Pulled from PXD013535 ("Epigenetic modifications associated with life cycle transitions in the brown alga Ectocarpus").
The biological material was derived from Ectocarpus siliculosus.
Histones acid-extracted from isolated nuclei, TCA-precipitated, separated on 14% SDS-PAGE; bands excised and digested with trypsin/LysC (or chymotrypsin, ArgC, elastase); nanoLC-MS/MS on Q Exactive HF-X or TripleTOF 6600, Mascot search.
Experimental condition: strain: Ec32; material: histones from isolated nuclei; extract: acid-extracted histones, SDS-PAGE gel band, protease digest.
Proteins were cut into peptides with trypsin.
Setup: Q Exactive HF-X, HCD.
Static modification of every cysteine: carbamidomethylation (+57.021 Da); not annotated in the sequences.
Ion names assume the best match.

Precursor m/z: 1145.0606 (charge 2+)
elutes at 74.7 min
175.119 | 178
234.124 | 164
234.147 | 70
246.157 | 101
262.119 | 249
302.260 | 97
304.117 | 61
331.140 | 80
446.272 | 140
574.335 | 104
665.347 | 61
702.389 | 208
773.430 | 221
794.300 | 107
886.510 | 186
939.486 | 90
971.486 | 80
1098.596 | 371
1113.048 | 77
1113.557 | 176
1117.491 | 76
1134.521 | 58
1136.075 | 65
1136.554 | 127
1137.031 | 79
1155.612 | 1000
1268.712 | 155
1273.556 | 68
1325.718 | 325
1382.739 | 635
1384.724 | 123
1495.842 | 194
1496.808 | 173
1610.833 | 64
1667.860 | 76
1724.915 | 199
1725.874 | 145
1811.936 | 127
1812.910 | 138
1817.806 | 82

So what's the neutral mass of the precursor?
2288.107 Da, found by subtracting 1.00728 from the m/z and multiplying the difference by 2.

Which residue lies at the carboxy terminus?
R = arginine.

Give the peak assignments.
175.12: y1 +R
246.16: y2 +A
446.27: y4 +SL
574.34: y5 +Q
702.39: y6 +Q
773.43: y7 +A
886.51: y8 +L
1098.60: y10 +PD
1155.61: y11 +G
1268.71: y12 +L
1325.72: y13 +G
1382.74: y14 +G
1495.84: y15 +L
1610.83: y16 +D
1667.86: y17 +G
1724.92: y18 +G
1811.94: y19 +S
262.12: b2 +NF
794.30: b8
1134.52: b12
331.14: b3-H2O
1117.49: b12-NH3
234.12: a2
1136.08: p-H2O++
1136.55: p-NH3++
304.12: internal SES

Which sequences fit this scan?
* NFSESGGDLGGLGPDLAQQSLAR	99%

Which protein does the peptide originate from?
Soluble NSF Attachment Protein (SNAP) Receptor (SNARE) (SNR17, D8LHK7), residues 126 to 148.